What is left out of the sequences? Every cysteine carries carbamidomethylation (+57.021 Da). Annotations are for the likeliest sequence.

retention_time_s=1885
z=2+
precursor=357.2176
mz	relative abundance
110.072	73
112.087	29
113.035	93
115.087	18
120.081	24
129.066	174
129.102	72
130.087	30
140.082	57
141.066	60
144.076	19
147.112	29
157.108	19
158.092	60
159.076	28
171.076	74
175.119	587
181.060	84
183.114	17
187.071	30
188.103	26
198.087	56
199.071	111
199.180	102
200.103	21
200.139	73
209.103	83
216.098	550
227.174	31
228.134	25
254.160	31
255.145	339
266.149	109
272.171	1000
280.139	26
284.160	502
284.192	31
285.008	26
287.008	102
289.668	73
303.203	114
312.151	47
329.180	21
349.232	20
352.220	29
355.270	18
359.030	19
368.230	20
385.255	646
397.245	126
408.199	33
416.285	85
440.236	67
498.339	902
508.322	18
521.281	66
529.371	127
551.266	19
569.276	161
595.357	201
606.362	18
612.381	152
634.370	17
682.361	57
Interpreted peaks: 112.087 imm(R-NH3), 157.108 y1-H2O+, 158.092 y1-NH3+, 175.119 y1+, 188.103 a2+, 198.087 b2-H2O+, 199.071 b2-NH3+, 199.180 int. IL-CO, 200.139 int. NI-CO, 216.098 b2+, 227.174 int. IL, 228.134 int. NI, 254.160 y2-H2O+, 255.145 y2-NH3+, 272.171 y2+, 312.151 b3-NH3+, 329.180 b3+, 368.230 y3-NH3+, 385.255 y3+, 498.339 y4+, 595.357 y5-NH3+, 612.381 y5+
Peptide call: TNILPR
ID confidence: 99%
Formula: C31H56N10O9 | Monoisotopic mass: 712.4232 Da | Matched intensity: 64% | Backbone bonds with an ion: 5 of 5 | Protein: Trafficking protein particle complex subunit 10 (TRAPPC10, P48553) | Location: 138-143 | Residues whose order the peaks leave open: none

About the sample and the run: Source organism: Homo sapiens. Proteolysis was carried out with trypsin. Fragmentation mode: HCD.